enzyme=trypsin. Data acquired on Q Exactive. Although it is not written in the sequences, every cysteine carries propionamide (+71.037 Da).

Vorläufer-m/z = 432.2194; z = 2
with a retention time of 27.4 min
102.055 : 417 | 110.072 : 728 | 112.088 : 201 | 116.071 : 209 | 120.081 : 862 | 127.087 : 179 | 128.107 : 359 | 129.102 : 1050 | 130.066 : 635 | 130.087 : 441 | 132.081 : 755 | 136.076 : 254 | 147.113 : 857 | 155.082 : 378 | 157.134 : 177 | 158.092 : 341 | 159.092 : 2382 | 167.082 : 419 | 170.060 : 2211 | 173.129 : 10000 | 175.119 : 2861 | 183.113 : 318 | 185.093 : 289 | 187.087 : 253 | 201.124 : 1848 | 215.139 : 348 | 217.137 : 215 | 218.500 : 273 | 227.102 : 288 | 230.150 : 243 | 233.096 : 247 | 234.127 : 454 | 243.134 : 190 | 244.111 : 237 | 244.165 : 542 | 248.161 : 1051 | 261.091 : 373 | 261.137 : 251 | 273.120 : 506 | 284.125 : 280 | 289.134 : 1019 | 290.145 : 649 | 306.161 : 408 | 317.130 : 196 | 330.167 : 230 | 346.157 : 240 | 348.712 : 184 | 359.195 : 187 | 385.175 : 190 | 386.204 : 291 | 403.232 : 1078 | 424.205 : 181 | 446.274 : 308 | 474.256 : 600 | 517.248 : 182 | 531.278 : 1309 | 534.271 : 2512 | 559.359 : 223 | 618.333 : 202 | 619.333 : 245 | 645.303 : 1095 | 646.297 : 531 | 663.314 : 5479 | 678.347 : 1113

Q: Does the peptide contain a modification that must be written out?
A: The answer is no.

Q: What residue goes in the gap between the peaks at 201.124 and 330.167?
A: The gap is 129.043, which matches glutamate (E), residue mass 129.043.

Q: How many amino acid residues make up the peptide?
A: It has 7 residues.

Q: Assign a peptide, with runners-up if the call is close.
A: SLEMLDR
Confidence: 95%

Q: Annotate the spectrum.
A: 175.119 y1 +R, 290.145 y2 +D, 403.232 y3 +L, 534.271 y4 +M, 663.314 y5 +E, 201.124 b2 +SL, 330.167 b3 +E, 158.092 y1-NH3, 273.120 y2-NH3, 386.204 y3-NH3, 517.248 y4-NH3, 645.303 y5-H2O, 183.113 b2-H2O, 173.129 a2, 215.139 internal LE-CO, 233.096 internal EM-CO, 243.134 internal LE, 261.091 internal EM, 102.055 E immonium, 112.088 R-NH3 immonium

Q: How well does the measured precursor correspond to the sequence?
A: The calculated m/z comes out at 432.2182, for an error of +2.8 ppm.